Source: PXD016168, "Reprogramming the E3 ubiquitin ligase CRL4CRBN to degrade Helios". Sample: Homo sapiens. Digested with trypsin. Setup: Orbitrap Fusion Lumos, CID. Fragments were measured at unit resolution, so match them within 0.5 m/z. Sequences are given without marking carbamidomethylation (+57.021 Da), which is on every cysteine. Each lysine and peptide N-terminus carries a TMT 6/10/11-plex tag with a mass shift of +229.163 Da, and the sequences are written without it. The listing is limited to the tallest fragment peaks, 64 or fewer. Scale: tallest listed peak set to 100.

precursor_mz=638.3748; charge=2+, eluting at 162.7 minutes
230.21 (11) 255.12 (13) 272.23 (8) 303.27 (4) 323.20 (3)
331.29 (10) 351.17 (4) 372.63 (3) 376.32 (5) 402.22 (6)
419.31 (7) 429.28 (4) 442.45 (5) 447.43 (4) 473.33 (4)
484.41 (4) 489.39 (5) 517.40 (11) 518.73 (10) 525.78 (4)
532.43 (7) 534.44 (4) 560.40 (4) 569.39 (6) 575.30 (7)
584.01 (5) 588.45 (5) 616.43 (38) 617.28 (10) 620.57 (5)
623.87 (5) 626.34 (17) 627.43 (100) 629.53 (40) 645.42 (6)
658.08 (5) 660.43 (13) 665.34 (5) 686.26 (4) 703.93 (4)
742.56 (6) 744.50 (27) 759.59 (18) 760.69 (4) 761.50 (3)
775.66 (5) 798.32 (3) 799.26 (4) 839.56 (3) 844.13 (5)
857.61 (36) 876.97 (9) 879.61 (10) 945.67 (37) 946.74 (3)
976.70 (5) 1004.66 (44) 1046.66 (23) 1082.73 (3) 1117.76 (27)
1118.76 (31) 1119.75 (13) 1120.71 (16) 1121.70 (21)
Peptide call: TWVQLFPR, probability 99%
Calculated monoisotopic mass: 1274.7338 Da | Error: +1.0 ppm | Intensity explained: 48% | Bond coverage: 6 of 7 | Protein match: Transformation/transcription domain-associated protein (TRRAP, Q9Y4A5) | Observed mass: 1274.735 Da | Residues the ladder does not order: P7-R8
Fragment ions: y(2)-NH3 = 255.12 | y(2) = 272.23 | a(1) = 303.27 | b(1) = 331.29 | y(3)-NH3 = 402.22 | y(3) = 419.31 | y(7)++ = 473.33 | a(2) = 489.39 | b(2) = 517.40 | y(4) = 532.43 | a(3) = 588.45 | b(3) = 616.43 | b(3) 13C = 617.28 | precursor-H2O++ = 629.53 | y(5) = 660.43 | y(6)-NH3 = 742.56 | b(4) = 744.50 | y(6) = 759.59 | y(6) 13C = 760.69 | b(5)-H2O = 839.56 | b(5) = 857.61 | y(7) = 945.67 | y(7) 13C = 946.74 | a(6) = 976.70 | b(6) = 1004.66